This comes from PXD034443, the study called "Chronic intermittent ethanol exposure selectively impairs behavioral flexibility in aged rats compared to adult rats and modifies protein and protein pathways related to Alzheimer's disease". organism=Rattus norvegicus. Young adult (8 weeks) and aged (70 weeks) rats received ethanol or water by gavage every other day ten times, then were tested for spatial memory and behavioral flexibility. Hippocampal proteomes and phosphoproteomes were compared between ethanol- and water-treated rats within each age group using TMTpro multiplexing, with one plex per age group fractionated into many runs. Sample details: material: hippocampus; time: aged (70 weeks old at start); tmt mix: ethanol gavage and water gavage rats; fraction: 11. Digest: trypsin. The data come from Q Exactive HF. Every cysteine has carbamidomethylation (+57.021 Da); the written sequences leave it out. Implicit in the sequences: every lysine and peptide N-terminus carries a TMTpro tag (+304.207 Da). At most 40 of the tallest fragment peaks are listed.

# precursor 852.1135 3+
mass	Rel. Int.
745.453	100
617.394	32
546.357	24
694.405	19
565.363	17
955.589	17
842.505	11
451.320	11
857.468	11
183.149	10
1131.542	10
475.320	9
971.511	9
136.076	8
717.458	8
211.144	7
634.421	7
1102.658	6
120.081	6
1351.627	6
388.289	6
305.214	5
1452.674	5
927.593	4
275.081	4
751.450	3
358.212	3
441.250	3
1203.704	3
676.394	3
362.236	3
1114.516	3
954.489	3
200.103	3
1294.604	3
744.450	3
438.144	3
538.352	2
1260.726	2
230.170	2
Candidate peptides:
#1 GIAAQPLFTGYCNYENK - secure, 99%
Mods: only the fixed ones
Elemental formula: C103[13C]14H178N24[15N]4O33S
Calculated monoisotopic mass: 2553.3183 Da
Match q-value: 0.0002
Peak labels: 120.081 immonium F | 136.076 immonium Y | 183.149 internal PL-CO | 200.103 internal AQ | 211.144 internal PL | 275.081 internal CN | 305.214 whole tag | 358.212 internal PLF | 362.236 b1 | 438.144 internal YCN | 451.320 y1 | 475.320 b2 | 546.357 b3 | 565.363 y2 | 617.394 b4 | 676.394 y3-H2O | 694.405 y3 | 717.458 a5 | 745.453 b5 | 842.505 b6 | 857.468 y4 | 927.593 a7 | 954.489 y5-NH3 | 955.589 b7 | 971.511 y5 | 1102.658 b8 | 1114.516 y6-NH3 | 1131.542 y6 | 1203.704 b9 | 1260.726 b10 | 1294.604 y7 | 1351.627 y8 | 1452.674 y9